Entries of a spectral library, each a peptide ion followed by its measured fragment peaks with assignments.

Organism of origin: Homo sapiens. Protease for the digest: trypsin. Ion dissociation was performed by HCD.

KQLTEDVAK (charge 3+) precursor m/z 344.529
129.052 5
129.102 65 "y1-H2O+"
130.050 18
130.086 26 "y1-NH3+"
147.112 54 "y1+"
159.112 4 "y3++"
163.115 5
167.118 10
171.628 5
185.128 5
187.107 25 "internal-DV-CO"
197.128 8
197.164 11
199.180 9
200.139 18 "y2-H2O+"
201.123 7 "y2-NH3+"
203.102 5 "internal-TE-CO"
204.634 19
205.096 5
213.086 4 "internal-TE-H2O"
213.146 8
214.155 6 "internal-QL-CO"
215.102 19 "internal-DV"
218.149 100 "y2+"
218.631 7
222.124 8
227.066 7 "internal-ED-H2O"
227.144 6 "b4-H2O++"
227.636 8 "b4-NH3++"
231.097 6 "internal-TE"
239.149 21 "b2-H2O+"
240.133 29 "b2-NH3+"
242.150 12 "internal-QL"
245.076 10 "internal-ED"
257.160 17 "b2+"
269.155 6
283.153 6
298.140 7
302.984 18
317.218 43 "y3+"
323.171 5
325.186 7
326.133 10
326.170 5
326.846 7
336.189 4
340.199 8
346.243 4
352.233 14 "b3-H2O+"
353.217 22 "b3-NH3+"
370.244 36 "b3+"
432.244 80 "y4+"
436.254 12
453.281 49 "b4-H2O+"
461.234 18
471.292 21 "b4+"
525.265 4
543.277 38 "y5-H2O+"
561.287 35 "y5+"
569.257 6
600.333 8 "b5+"
662.328 9 "y6+"
697.350 6 "b6-H2O+"
715.360 18 "b6+"
Estimated probability: 0.99